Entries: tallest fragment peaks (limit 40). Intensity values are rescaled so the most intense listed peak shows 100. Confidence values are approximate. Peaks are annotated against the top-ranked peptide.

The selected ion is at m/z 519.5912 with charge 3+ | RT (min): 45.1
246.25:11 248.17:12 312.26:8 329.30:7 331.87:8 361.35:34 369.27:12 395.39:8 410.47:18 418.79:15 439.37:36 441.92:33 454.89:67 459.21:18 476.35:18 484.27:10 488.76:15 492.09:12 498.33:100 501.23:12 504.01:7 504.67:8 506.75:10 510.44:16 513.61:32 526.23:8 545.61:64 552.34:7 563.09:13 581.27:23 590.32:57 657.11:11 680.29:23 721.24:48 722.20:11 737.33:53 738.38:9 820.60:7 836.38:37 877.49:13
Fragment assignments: 312.26 = y2 +HR | 459.21 = y3 +M(ox) | 590.32 = y4 +M | 721.24 = y5 +M | 361.35 = y5 2+ | 439.37 = y7 2+ +GV | 488.76 = y8 2+ +V | 581.27 = b3 +(tmt)-SYT | 680.29 = b4 +V | 737.33 = b5 +G | 369.27 = b5 2+ | 836.38 = b6 +V | 418.79 = b6 2+ | 484.27 = b7 2+ +M | 513.61 = p-H2O 3+ | 722.20 = y5 isotope | 738.38 = b5 isotope
Rank 1: (tmt)-SYTVGVMMM(ox)HR, probability 95%
Formula: C63[13C]4H110N17[15N]O18S3
Share of listed intensity explained: 49%
Bonds covered: 7 of 10
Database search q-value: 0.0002
Protein match: Serpin H1 (SERPINH1, P50454)
Organism: Homo sapiens
Order not fixed by the main ion series: S1-T3, H10-R11

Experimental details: Biological source: Homo sapiens. Paired high grade serous ovarian cancer cell lines taken from three patients before and after acquiring platinum resistance were treated with carboplatin (8 and 24 hours) or vehicle, in biological triplicate, and profiled by multiomics to find pathways linked to resistance. These runs are the acetylome of the cell lines, multiplexed as six TMT-10plex groups, each with a pooled bridge channel. Proteins were proteolysed with trypsin. The spectra come from Orbitrap Fusion, and fragmentation was by CID. The fragment scans are low resolution (about ±0.5 m/z).